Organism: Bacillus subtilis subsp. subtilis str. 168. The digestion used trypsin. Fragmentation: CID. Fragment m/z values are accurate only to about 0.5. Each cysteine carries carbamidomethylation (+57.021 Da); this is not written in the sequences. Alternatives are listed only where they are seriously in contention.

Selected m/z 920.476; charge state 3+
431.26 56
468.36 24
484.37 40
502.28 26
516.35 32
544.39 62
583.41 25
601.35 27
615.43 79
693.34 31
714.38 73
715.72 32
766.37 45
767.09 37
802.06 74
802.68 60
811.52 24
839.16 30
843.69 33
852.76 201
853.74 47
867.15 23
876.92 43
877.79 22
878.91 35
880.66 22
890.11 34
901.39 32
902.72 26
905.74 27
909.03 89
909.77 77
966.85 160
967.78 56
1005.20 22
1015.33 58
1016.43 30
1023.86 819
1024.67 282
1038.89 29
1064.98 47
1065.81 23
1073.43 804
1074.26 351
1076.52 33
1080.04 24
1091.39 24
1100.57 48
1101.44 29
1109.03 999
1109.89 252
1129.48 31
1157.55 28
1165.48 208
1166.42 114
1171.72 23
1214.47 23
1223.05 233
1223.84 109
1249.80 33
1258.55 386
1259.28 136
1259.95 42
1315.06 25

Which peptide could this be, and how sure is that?
MLADLAVNDLTAFNQLADAAKAQLNK (confidence 99%)

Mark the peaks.
ion	m/z
y4+	502.28
y15++	802.06
y16++	852.76
y17++	909.03
y18++	966.85
y19++	1023.86
y20++	1073.43
y21++	1109.03
y22++	1165.48
y23++	1223.05
y24++	1258.55
b4+	431.26
b5+	544.39
b6+	615.43
b7+	714.38
b11+	1157.55
y4-H2O+	484.37
b8-NH3+	811.52